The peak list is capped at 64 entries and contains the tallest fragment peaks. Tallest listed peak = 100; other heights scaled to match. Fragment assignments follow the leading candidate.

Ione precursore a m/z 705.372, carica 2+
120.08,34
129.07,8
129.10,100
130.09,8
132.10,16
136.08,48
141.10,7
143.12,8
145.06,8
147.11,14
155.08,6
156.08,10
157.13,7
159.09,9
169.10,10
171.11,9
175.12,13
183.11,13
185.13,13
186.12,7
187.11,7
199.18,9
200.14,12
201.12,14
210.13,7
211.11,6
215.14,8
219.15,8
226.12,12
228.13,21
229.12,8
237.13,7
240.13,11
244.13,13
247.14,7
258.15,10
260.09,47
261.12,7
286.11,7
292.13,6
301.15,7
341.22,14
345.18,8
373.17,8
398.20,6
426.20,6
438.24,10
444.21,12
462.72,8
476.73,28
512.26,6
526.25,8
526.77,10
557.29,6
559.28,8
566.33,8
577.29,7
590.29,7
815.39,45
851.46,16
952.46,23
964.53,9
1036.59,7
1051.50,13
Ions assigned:
132.10 y1
186.12 b2
301.15 b3
815.39 b8
952.46 b9
476.73 b9^2+
590.29 b11^2+
341.22 y3-H2O
169.10 b2-NH3
Likeliest peptide: KGDATNLDHVQVL
How sure: firm
Other candidates: none in contention
Chemical formula: C60H100N18O21
Calculated monoisotopic mass: 1408.7310 Da
Intensity explained: 18%
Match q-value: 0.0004
Measured neutral mass: 1408.729 Da

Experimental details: Sample conditions: material: conidial surface peptides (trypsin shaving); medium: potato dextrose agar. The digest was prepared with trypsin. Instrument | Q Exactive HF.